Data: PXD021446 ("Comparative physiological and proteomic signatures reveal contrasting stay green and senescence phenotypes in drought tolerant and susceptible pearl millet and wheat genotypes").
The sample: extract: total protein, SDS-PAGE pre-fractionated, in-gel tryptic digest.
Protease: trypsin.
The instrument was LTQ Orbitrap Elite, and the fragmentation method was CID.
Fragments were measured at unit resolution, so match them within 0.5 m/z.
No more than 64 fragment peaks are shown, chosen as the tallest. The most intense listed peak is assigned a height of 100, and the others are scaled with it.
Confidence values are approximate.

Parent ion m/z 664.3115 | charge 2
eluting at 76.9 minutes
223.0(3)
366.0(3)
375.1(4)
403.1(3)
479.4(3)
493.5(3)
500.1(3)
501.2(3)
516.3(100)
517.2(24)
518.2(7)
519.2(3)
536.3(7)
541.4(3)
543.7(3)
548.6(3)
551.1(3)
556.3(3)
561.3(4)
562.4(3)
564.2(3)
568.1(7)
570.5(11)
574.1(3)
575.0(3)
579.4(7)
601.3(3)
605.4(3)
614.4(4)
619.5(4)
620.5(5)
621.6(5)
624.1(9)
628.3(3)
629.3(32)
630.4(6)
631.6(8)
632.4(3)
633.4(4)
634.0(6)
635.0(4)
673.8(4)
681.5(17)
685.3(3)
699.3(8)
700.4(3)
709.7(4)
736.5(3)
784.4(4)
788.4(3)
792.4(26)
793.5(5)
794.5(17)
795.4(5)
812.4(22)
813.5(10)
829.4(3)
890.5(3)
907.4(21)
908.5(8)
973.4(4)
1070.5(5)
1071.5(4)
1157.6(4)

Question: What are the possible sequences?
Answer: GLSYDYLPEDR (high, 99%)

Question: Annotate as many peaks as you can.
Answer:
m/z 516.3: y(4)
m/z 629.3: y(5)
m/z 792.4: y(6)
m/z 907.4: y(7)
m/z 1070.5: y(8)
m/z 1157.6: y(9)
m/z 536.3: b(5)
m/z 699.3: b(6)
m/z 812.4: b(7)
m/z 570.5: y(9)-H2O²⁺
m/z 403.1: b(4)-H2O
m/z 794.5: b(7)-H2O
m/z 784.4: a(7)
m/z 517.2: y(4)+i
m/z 630.4: y(5)+i
m/z 700.4: b(6)+i
m/z 793.5: y(6)+i
m/z 795.4: b(7)-H2O+i
m/z 813.5: b(7)+i
m/z 908.5: y(7)+i
m/z 1071.5: y(8)+i

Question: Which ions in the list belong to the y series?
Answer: y4, y5, y6, y7, y8 and y9.

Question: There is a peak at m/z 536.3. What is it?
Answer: m/z 536.3 corresponds to b(5), i.e. the first 5 residues (GLSYD), charge 1+.

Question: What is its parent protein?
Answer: Glutathione S-transferase (gstu3, A0A3B6T7X1, Triticum aestivum), residues 32 to 42.